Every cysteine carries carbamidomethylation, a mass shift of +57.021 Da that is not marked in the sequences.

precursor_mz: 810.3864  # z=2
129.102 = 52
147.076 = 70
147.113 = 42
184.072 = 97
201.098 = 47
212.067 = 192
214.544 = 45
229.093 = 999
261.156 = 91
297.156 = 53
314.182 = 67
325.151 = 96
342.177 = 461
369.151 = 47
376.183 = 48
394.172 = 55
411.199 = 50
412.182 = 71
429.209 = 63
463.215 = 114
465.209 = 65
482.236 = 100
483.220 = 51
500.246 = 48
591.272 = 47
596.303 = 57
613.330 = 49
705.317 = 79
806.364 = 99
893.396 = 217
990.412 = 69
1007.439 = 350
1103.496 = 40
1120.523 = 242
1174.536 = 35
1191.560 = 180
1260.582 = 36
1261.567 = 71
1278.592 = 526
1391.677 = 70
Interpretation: NNISALNSTNQSDNK
ID confidence: confident
Elemental formula: C63H106N22O28
Monoisotopic mass: 1618.7547 Da
Share of listed intensity explained: 92%
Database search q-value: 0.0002
Measured neutral mass: 1618.758 Da
Cleavage: one end was not made by the enzyme
Labelled peaks: 129.102 y1-18, 147.113 y1, 201.098 a2, 212.067 b2-17, 229.093 b2, 261.156 y2, 314.182 a3, 325.151 b3-17, 342.177 b3, 376.183 y3, 411.199 b4-18, 412.182 b4-17, 429.209 b4, 463.215 y4, 482.236 b5-18, 483.220 b5-17, 500.246 b5, 591.272 y5, 596.303 b6-17, 613.330 b6, 705.317 y6, 806.364 y7, 893.396 y8, 990.412 y9-17, 1007.439 y9, 1103.496 y10-17, 1120.523 y10, 1174.536 y11-17, 1191.560 y11, 1260.582 y12-18, 1261.567 y12-17, 1278.592 y12, 1391.677 y13

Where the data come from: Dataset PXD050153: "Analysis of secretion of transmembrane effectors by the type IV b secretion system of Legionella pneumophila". Sample origin: Legionella pneumophila. The digesting enzyme was trypsin. Instrument: Q Exactive; fragmentation: HCD.